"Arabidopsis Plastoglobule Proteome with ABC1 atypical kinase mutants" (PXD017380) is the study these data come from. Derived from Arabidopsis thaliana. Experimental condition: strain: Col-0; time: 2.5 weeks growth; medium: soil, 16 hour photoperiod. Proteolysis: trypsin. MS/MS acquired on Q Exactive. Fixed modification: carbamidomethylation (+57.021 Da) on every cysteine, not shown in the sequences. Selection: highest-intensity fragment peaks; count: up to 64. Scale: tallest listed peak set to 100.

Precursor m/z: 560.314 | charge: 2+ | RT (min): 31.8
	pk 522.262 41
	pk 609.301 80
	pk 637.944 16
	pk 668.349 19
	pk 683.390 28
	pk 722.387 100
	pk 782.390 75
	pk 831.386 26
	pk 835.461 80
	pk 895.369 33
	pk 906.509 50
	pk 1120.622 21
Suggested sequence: VNAIISFNNK
Confidence in the match: confident
Elemental formula: C50H82N14O15
Intensity explained: 62%
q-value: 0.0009
Observed mass: 1118.613 Da
Order taken from the database: V1-N2, F7-K10
Peaks accounted for: 522.262 y4; 609.301 y5; 722.387 y6; 835.461 y7; 906.509 y8